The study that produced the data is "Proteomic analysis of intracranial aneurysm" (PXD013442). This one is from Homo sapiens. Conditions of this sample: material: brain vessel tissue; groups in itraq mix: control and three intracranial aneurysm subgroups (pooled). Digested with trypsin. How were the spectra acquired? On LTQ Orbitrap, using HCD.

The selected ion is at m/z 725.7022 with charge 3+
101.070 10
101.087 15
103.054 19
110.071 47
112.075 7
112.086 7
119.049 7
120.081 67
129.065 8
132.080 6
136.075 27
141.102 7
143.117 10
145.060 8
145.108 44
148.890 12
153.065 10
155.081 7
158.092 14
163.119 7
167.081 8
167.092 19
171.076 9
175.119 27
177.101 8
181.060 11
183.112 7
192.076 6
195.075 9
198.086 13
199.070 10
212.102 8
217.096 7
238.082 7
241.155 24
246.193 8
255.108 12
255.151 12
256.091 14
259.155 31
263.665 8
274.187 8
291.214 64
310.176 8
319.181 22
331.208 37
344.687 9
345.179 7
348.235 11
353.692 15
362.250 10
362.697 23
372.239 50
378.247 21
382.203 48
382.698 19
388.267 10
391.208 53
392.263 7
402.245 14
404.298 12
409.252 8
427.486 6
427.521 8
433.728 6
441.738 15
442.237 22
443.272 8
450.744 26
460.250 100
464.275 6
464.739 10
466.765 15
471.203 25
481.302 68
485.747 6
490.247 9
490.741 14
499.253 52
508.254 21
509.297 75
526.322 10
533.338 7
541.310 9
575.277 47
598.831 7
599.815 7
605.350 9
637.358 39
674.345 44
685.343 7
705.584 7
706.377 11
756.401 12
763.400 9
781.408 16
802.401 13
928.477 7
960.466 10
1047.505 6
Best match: [+144.1021]-NLHQSGFSLSGTQVDEGVR
Confidence in the match: 0.99
Monoisotopic mass: 2174.0838 Da
Explained intensity: 61%
Bonds covered: 17 of 18
Source protein: Dihydropyrimidinase-related protein 3 (DPYSL3, Q14195)
Residues: 532-550
Organism: Homo sapiens
Neutral mass: 2174.085 Da
Annotation:
| m/z | ion |
|---|---|
| 101.070 | immonium Q |
| 110.071 | immonium H |
| 112.086 | immonium R-17 |
| 120.081 | immonium F |
| 145.060 | int. SG |
| 145.108 | whole tag |
| 158.092 | y1-17 |
| 175.119 | y1 |
| 255.151 | b3(2+) |
| 259.155 | b1 |
| 274.187 | y2 |
| 310.176 | b4-18(2+) |
| 319.181 | b4(2+) |
| 331.208 | y3 |
| 345.179 | int. SLSG |
| 353.692 | b5-18(2+) |
| 362.697 | b5(2+) |
| 372.239 | b2 |
| 382.203 | b6-18(2+) |
| 382.698 | b6-17(2+) |
| 391.208 | b6(2+) |
| 442.237 | y4-18 |
| 460.250 | y4 |
| 464.739 | b7(2+) |
| 481.302 | a3 |
| 499.253 | b8-18(2+) |
| 508.254 | b8(2+) |
| 509.297 | b3 |
| 575.277 | y5 |
| 637.358 | b4 |
| 674.345 | y6 |
| 706.377 | b5-18 |
| 763.400 | b6-18 |
| 781.408 | b6 |
| 802.401 | y7 |
| 928.477 | b7 |
| 960.466 | y9 |
| 1047.505 | y10 |